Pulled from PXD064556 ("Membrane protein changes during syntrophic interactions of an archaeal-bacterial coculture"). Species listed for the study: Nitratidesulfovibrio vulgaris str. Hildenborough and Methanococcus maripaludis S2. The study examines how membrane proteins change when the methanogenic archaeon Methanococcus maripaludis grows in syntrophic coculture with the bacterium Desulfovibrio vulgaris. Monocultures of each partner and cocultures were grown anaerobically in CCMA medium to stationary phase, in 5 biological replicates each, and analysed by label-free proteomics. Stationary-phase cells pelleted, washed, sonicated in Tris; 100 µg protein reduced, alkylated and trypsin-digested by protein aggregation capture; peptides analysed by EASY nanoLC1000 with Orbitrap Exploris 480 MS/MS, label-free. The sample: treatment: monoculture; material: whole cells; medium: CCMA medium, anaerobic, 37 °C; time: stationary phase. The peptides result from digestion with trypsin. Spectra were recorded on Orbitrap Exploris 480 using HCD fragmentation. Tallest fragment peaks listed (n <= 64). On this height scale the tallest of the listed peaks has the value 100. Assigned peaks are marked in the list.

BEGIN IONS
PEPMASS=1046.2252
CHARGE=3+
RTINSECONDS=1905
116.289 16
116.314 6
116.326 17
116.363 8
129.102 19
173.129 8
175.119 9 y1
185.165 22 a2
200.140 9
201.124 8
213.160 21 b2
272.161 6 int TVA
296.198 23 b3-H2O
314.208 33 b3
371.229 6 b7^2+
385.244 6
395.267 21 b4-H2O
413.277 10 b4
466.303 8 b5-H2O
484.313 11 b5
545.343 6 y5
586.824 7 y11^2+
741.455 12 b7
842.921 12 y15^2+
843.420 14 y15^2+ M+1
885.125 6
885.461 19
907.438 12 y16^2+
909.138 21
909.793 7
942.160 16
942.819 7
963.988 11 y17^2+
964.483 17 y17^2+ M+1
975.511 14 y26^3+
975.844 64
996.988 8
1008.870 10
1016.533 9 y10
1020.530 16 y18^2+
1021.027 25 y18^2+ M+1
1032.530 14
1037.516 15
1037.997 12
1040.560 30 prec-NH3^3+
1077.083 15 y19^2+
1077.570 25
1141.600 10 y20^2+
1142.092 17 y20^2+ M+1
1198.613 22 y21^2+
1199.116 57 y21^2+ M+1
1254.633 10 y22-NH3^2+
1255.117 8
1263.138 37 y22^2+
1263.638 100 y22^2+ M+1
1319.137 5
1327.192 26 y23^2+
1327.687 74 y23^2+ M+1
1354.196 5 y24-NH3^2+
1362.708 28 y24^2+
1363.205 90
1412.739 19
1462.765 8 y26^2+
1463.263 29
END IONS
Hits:
  LVTVAKENEILIEYYGERPSTGEVSLAR (prob. 0.50)
  LVTVAKENEILLEYYGERPSTGEVSLAR (prob. 0.50)
These differ only by I and L, which have the same mass.